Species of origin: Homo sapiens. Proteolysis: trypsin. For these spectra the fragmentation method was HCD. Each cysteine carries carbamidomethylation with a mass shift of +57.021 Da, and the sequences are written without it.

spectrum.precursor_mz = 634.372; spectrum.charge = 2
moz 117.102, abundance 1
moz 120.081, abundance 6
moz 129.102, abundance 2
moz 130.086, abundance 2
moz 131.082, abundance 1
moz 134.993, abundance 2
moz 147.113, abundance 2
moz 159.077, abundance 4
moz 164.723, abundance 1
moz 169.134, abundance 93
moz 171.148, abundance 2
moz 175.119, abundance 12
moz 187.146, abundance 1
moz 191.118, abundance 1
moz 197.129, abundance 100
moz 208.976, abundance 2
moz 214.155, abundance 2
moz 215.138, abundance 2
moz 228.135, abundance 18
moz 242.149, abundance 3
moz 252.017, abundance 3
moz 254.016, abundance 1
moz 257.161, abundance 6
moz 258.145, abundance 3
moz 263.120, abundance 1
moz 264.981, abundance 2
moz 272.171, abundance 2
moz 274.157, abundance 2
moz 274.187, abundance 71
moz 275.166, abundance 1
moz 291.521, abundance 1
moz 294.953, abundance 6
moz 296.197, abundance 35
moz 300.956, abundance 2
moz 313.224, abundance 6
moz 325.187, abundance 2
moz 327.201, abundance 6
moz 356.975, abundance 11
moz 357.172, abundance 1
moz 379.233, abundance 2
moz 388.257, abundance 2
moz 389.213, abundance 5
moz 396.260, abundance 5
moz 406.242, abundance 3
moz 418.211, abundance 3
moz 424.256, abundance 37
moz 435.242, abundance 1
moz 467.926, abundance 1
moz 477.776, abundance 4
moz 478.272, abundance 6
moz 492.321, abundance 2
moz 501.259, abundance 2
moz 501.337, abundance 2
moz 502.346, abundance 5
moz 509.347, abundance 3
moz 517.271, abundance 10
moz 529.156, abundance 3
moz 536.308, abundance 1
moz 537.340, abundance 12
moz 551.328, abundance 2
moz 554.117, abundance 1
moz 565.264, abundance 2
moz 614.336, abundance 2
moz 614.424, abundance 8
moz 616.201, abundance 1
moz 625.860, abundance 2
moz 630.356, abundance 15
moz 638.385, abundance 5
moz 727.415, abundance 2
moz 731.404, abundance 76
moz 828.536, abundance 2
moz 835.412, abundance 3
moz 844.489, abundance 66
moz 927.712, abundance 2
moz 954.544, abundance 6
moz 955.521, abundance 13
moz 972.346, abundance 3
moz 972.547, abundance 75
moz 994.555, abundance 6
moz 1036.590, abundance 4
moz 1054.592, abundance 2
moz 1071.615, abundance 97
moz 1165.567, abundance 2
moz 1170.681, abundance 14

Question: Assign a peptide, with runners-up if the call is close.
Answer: PVVQITLQDVR - confident

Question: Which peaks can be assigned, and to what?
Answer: 169.13 a2, 175.12 y1, 187.15 int IT-CO, 197.13 b2, 214.16 int QI-CO, 215.14 int IT, 228.14 int VQ, 242.15 int QI, 257.16 y2-NH3, 274.19 y2, 296.20 b3, 327.20 int VVQ, 389.21 y3, 396.26 a4, 406.24 b4-H2O, 424.26 b4, 477.78 y8-H2O++, 509.35 a5, 517.27 y4, 536.31 y9++, 537.34 b5, 625.86 parent-NH3++, 630.36 y5, 638.39 b6, 731.40 y6, 844.49 y7, 954.54 y8-H2O, 955.52 y8-NH3, 972.55 y8, 994.56 b9, 1054.59 y9-NH3, 1071.62 y9, 1170.68 y10

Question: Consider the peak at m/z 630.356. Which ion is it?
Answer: At m/z 630.356 the ion is y5, which denotes the last 5 residues (LQDVR), charge 1+.

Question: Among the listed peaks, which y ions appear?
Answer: y1, y2, y3, y4, y5, y6, y7, y8, y9 and y10.